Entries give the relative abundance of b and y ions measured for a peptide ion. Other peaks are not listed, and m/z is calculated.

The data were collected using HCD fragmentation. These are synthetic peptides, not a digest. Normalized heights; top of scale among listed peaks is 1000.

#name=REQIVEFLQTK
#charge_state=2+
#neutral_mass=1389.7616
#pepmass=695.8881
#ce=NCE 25
147.113: 357 "y1"
248.160: 1000 "y2"
376.219: 286 "y3"
451.740: 143 "b7++"
489.303: 143 "y4"
508.282: 214 "b8++"
527.294: 71 "b4"
622.835: 214 "b10++"
626.362: 214 "b5"
636.372: 357 "y5"
755.405: 643 "b6"
765.414: 214 "y6"
902.473: 714 "b7"
1015.557: 857 "b8"
1143.616: 1000 "b9"
1244.663: 357 "b10"
$$$$

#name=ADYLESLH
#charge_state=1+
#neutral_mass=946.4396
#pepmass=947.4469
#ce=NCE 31
156.077: 1000 "y1"
269.161: 360 "y2"
350.135: 580 "b3"
356.193: 480 "y3"
463.219: 190 "b4"
485.235: 190 "y4"
592.261: 140 "b5"
598.320: 90 "y5"
679.293: 140 "b6"
761.383: 150 "y6"
$$$$

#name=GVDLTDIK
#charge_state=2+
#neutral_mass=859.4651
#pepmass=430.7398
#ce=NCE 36
147.113: 722 "y1"
157.097: 598 "b2"
260.197: 1000 "y2"
272.124: 206 "b3"
375.224: 268 "y3"
476.271: 299 "y4"
589.356: 175 "y5"
704.383: 443 "y6"
$$$$

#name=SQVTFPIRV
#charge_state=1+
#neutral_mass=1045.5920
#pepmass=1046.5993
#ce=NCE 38
216.098: 1000 "b2"
274.187: 80 "y2"
315.166: 300 "b3"
416.214: 200 "b4"
484.324: 180 "y4"
563.282: 50 "b5"
631.393: 90 "y5"
732.440: 50 "y6"
831.509: 30 "y7"
929.520: 90 "b8"
$$$$

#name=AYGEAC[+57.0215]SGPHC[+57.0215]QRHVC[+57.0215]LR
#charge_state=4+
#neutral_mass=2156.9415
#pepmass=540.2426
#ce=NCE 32
175.119: 73 "y1"
235.108: 219 "b2"
292.129: 37 "b3"
421.172: 37 "b4"
473.900: 61 "y11+++"
502.910: 98 "y12+++"
556.254: 305 "y13+++"
564.779: 134 "y8++"
579.933: 524 "y14+++"
622.947: 110 "y15+++"
633.309: 73 "y9++"
641.954: 1000 "y16+++"
681.835: 256 "y10++"
684.361: 61 "y5"
696.309: 122 "y17+++"
710.346: 415 "y11++"
753.862: 634 "y12++"
833.877: 390 "y13++"
869.396: 329 "y14++"
962.428: 37 "y16++"
$$$$

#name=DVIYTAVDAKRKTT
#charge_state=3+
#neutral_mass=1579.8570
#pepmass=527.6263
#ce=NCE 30
120.066: 20 "y1"
215.103: 420 "b2"
328.187: 80 "b3"
349.208: 10 "y3"
352.724: 30 "y6++"
410.238: 20 "y7++"
459.772: 50 "y8++"
495.291: 150 "y9++"
505.309: 30 "y4"
545.814: 540 "y10++"
627.346: 1000 "y11++"
633.404: 20 "y5"
663.335: 10 "b6"
683.888: 980 "y12++"
704.441: 50 "y6"
819.468: 80 "y7"
918.537: 40 "y8"
989.574: 30 "y9"
1090.621: 30 "y10"
$$$$

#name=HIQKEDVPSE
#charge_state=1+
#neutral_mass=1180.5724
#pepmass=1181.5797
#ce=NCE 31
251.150: 100 "b2"
332.145: 30 "y3"
379.209: 80 "b3"
507.304: 100 "b4"
636.346: 80 "b5"
751.373: 410 "b6"
803.378: 70 "y7"
850.442: 1000 "b7"
931.437: 70 "y8"
947.495: 20 "b8"
$$$$

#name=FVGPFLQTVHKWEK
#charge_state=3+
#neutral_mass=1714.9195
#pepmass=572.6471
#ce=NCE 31
147.113: 80 "y1"
247.144: 200 "b2"
276.155: 50 "y2"
304.166: 40 "b3"
462.235: 110 "y3"
528.285: 20 "y8++"
584.827: 100 "y9++"
590.330: 70 "y4"
658.362: 80 "y10++"
706.888: 180 "y11++"
727.389: 200 "y5"
735.399: 1000 "y12++"
784.933: 90 "y13++"
789.429: 10 "b7"
826.457: 70 "y6"
927.505: 130 "y7"
1055.563: 110 "y8"
1168.647: 60 "y9"
$$$$

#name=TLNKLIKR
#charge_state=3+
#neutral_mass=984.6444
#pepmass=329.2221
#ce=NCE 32
175.119: 1000 "y1"
215.139: 99 "b2"
265.195: 25 "y4++"
303.214: 247 "y2"
329.242: 111 "y5++"
386.264: 148 "y6++"
416.298: 617 "y3"
442.806: 49 "y7++"
529.382: 741 "y4"
570.361: 12 "b5"
657.477: 222 "y5"
771.520: 86 "y6"
$$$$

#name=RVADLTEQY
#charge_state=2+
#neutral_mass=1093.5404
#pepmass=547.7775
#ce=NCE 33
182.081: 570 "y1"
256.177: 20 "b2"
310.140: 110 "y2"
327.214: 80 "b3"
328.690: 40 "b6++"
393.211: 10 "b7++"
442.241: 960 "b4"
555.325: 600 "b5"
656.373: 730 "b6"
785.415: 1000 "b7"
913.474: 400 "b8"
$$$$

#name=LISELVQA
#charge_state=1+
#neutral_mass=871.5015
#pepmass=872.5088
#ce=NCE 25
218.114: 220 "y2"
227.175: 90 "b2"
314.207: 60 "b3"
317.182: 200 "y3"
430.266: 110 "y4"
443.250: 740 "b4"
556.334: 940 "b5"
559.309: 60 "y5"
646.341: 90 "y6"
655.403: 1000 "b6"
783.461: 370 "b7"
$$$$

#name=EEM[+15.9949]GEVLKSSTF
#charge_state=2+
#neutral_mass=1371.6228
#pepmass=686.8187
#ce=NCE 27
166.086: 729 "y1"
259.092: 214 "b2"
267.134: 657 "y2"
354.166: 43 "y3"
406.128: 200 "b3"
441.198: 57 "y4"
463.149: 57 "b4"
557.776: 229 "y10++"
569.293: 986 "y5"
592.192: 143 "b5"
604.279: 14 "b11++"
622.297: 29 "y11++"
682.377: 1000 "y6"
691.260: 129 "b6"
781.445: 786 "y7"
804.344: 100 "b7"
910.488: 143 "y8"
967.509: 557 "y9"
1019.471: 43 "b9"
1106.503: 86 "b10"
1114.545: 157 "y10"
1207.551: 43 "b11"
$$$$